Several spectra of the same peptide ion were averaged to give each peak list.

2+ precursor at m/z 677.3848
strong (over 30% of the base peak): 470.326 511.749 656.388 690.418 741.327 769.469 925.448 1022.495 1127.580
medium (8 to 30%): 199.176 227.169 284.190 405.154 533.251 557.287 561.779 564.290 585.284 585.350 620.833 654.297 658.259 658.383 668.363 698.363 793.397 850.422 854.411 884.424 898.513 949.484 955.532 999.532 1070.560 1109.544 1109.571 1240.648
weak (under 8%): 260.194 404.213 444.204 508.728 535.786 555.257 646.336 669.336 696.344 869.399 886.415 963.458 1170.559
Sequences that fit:
1. LLGN(deam)GEIADPIIK - 99%
Chemical formula: C61H104N14O20 | Share of listed intensity explained: 54% | Cleavages seen: 10 of 12 | Stretches of unproven order: P10-I11, I12-K13
Interpreted peaks: {"y11": 1127.580, "y6": 656.388, "y4": 470.326, "y7": 769.469, "b6": 585.284, "y12++": 620.833, "y11++": 564.290, "y9": 955.532, "y8": 898.513, "y5": 585.350, "y10": 1070.560, "b2": 227.169, "a2": 199.176, "b3": 284.190, "b9": 884.424, "a6": 557.287, "y11-H2O": 1109.571, "precursor-H2O++": 668.363, "b7": 698.363, "y12": 1240.648, "y2": 260.194, "y10++": 535.786, "b10-H2O": 963.458}

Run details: The sample was obtained from Zea mays. The experiment used CID for fragmentation.